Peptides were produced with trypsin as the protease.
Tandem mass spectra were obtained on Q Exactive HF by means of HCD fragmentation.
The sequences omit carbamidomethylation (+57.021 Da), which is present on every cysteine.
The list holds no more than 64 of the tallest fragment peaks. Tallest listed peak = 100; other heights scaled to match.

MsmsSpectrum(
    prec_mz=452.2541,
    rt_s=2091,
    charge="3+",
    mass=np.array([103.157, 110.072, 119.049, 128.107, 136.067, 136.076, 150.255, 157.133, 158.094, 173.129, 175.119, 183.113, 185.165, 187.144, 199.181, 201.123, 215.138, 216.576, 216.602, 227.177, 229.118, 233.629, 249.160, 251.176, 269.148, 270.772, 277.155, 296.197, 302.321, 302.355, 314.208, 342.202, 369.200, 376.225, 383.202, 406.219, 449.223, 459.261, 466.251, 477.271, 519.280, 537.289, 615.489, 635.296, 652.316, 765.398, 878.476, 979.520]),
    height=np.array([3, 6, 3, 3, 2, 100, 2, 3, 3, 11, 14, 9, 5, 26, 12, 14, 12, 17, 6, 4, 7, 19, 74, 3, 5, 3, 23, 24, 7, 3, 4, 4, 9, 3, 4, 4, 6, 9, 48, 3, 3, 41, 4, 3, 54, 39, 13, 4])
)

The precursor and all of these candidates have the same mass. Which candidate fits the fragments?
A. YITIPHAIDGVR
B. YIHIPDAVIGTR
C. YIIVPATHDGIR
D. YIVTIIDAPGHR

Best fit: D

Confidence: 99%
Assignments: 110.072 [imm(H)] | 136.076 [imm(Y)] | 158.094 [y1-NH3+] | 173.129 [internal VT-CO] | 175.119 [y1+] | 183.113 [internal VT-H2O] | 187.144 [internal TI-CO] | 199.181 [internal II-CO] | 201.123 [internal VT] | 215.138 [internal TI] | 227.177 [internal II] | 229.118 [internal ID] | 233.629 [y4++] | 249.160 [a2+] | 269.148 [y5++] | 277.155 [b2+] | 296.197 [internal IVT-H2O] | 314.208 [internal IVT] | 342.202 [internal IID] | 369.200 [y3+] | 376.225 [b3+] | 383.202 [y7++] | 449.223 [y4-NH3+] | 459.261 [b4-H2O+] | 466.251 [y4+] | 477.271 [b4+] | 537.289 [y5+] | 635.296 [y6-NH3+] | 652.316 [y6+] | 765.398 [y7+] | 878.476 [y8+] | 979.520 [y9+]